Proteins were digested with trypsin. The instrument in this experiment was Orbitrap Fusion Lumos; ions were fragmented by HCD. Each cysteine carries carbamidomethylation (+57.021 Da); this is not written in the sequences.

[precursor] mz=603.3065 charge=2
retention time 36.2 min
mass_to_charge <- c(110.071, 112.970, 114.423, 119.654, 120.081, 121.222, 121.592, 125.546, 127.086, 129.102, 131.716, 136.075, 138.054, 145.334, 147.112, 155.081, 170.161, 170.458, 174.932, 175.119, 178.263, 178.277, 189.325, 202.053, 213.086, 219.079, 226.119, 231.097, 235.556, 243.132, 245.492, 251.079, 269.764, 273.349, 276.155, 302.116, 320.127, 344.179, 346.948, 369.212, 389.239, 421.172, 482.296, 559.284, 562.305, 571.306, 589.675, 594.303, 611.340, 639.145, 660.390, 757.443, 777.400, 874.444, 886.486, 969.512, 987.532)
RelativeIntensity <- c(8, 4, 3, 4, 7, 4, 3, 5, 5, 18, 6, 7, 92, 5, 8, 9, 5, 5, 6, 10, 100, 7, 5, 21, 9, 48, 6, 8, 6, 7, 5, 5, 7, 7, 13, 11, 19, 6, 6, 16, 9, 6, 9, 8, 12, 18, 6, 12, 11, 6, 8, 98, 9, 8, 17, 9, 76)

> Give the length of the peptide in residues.
11 residues in total.

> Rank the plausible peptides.
AM[+15.9949]TEPSALIEK
Conf.: 0.99

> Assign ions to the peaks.
y1-H2O = 129.102; y1 = 147.112; b2-CH4SO = 155.081; b2 = 219.079; y2 = 276.155; b3-H2O = 302.116; b3 = 320.127; internal PSAL = 369.212; y3 = 389.239; internal PSALI = 482.296; precursor-CH4SO 2+ = 571.306; precursor-H2O 2+ = 594.303; internal PSALIE = 611.340; y6 = 660.390; y7 = 757.443; y8 = 886.486; y9 = 987.532

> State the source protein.
Microtubule-associated protein (MAP2, A0A8I5R684, Papio anubis), residues 602 to 612.

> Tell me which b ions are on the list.
b2 and b3.

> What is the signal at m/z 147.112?
m/z 147.112 is identified as y1, representing the last residue (K), charge 1+.

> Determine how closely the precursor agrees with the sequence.
The m/z should be 603.3077 in theory, so the error is -2.1 ppm.